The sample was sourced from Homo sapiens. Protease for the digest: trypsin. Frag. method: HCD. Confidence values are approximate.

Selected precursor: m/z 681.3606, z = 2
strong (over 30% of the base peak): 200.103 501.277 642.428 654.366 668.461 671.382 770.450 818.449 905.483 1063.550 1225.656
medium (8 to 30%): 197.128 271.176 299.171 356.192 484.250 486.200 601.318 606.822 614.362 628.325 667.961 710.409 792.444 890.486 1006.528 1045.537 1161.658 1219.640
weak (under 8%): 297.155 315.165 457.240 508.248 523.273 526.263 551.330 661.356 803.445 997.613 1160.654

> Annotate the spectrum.
501.277: y4, 614.362: y5 +L, 671.382: y6 +G, 818.449: y7 +F, 905.483: y8 +S, 1006.528: y9 +T, 1063.550: y10 +G, 1219.640: y12 +GV, 200.103: b2 +(+43.01)-VG, 299.171: b3 +V, 356.192: b4 +G, 457.240: b5 +T, 484.250: y4-NH3, 1045.537: y10-H2O, 523.273: y10-H2O 2+, 601.318: y12-H2O 2+, 526.263: b6-H2O, 271.176: a3, 315.165: GVGT internal

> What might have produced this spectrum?
(+43.01)-VGVGTSFGLPQTR (0.99)

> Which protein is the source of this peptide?
Lipopolysaccharide-responsive and beige-like anchor protein (LRBA, P50851), residues 2183 to 2195.

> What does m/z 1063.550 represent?
At m/z 1063.550 the ion is y10, which denotes the last 10 residues (GTSFGLPQTR), charge 1+.